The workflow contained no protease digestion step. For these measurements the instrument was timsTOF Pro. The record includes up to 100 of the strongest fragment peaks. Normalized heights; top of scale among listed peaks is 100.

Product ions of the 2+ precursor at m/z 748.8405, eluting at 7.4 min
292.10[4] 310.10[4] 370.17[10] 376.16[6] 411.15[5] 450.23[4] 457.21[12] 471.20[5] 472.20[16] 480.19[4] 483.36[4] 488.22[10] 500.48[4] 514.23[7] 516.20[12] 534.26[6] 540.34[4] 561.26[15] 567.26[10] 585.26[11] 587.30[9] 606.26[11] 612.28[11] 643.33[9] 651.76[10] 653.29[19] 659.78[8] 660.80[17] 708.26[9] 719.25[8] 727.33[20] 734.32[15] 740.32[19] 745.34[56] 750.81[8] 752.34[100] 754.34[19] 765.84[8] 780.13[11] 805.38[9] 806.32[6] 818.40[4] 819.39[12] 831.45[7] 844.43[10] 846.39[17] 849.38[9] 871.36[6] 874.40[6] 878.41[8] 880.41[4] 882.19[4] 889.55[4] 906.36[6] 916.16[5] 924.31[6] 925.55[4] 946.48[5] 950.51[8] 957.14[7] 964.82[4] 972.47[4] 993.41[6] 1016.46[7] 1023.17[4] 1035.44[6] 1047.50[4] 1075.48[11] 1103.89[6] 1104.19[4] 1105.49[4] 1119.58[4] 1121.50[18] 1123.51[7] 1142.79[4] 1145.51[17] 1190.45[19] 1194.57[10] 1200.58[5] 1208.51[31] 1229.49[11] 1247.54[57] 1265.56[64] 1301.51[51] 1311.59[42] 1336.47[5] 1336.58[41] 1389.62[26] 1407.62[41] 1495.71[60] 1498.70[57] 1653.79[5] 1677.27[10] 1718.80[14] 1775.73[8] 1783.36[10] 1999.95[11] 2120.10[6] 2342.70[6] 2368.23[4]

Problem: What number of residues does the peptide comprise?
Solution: The peptide is 16 residues long.

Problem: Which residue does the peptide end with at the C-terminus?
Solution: Alanine (A)

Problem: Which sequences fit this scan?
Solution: ACQGKYTPSGQSGAAA (99%)

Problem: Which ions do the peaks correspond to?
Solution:
471.20	b5-NH3
488.22	b5
514.23	int(PSGQSG)
561.26	y7
653.29	y14-NH3^2
659.78	b14-H2O^2
727.33	y9-H2O
734.32	b7-H2O
740.32	parent-NH3^2
745.34	y9
752.34	b7
846.39	y10
849.38	b8
1121.50	b11
1194.57	y13
1208.51	b12
1247.54	b13-H2O
1265.56	b13
1336.58	b14
1389.62	b15-H2O
1407.62	b15